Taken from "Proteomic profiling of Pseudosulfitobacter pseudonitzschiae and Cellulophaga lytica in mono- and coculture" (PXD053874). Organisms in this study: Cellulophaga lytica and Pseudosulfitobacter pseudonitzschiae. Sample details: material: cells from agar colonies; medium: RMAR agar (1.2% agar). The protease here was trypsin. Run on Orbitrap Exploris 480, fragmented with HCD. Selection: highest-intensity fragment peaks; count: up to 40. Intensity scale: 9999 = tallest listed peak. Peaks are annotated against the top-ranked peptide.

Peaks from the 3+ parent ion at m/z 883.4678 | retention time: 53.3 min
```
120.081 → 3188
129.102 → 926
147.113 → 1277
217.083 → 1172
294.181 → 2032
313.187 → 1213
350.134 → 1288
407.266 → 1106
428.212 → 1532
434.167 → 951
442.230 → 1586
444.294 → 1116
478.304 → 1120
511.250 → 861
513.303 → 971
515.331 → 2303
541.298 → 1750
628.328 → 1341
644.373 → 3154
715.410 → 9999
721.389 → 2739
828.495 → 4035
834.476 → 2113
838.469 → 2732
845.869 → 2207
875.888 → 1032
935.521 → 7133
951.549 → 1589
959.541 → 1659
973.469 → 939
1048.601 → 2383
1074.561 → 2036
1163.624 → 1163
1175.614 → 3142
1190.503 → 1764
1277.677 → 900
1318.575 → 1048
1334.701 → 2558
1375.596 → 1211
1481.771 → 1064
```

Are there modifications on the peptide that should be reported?
No reportable modification.

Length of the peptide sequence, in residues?
Number of residues: 24.

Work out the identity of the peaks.
147.113 y1
294.181 y2
407.266 y3
478.304 y4
721.389 y6
834.476 y7
935.521 y8
1048.601 y9
1163.624 y10
1277.677 y11
1334.701 y12
1481.771 y13
313.187 b3
442.230 b4
541.298 b5
628.328 b6
838.469 b8
951.549 b9
129.102 y1-H2O
513.303 a5
217.083 int(SE)
428.212 int(AQEV)
434.167 int(FGND)
120.081 F immonium

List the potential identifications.
IAQEVSPLLSEFGNDITLNEALFK - very high

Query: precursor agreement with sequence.
The calculated m/z is 883.4654, so the error is +2.7 ppm.

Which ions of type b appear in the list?
b3, b4, b5, b6, b8 and b9.